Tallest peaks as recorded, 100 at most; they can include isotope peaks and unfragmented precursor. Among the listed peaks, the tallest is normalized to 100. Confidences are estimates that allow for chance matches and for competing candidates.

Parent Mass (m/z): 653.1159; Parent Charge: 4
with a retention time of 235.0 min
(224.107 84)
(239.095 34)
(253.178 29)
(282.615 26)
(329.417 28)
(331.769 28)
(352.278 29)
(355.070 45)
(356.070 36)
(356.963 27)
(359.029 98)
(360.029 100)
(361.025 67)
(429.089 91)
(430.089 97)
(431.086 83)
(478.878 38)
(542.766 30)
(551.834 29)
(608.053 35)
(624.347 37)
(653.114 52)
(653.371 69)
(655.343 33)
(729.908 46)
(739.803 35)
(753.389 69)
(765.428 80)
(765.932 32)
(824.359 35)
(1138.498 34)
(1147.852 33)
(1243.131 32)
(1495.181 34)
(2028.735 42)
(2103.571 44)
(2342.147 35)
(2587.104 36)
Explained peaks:
* 765.428 = b14++
* 753.389 = y6
* 653.371 = parent++++ iso1
* 653.114 = parent++++
* 729.908 = b13++
* 624.347 = y5
* 765.932 = b14++ iso1
Best candidate: ARPSIEAHLEQILAITIEASYKR
Confidence: 60%
Lower-ranked matches: another sequence or form 40%
Measured neutral mass: 2608.434 Da

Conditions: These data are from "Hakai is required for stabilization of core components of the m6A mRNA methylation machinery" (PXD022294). Origin (species): Drosophila melanogaster. Conditions of this sample: strain: S2R+; material: cells; genotype: control knockdown (lacZ dsRNA). Proteins were cut into peptides with trypsin. Data were collected with HCD fragmentation on Q Exactive Plus.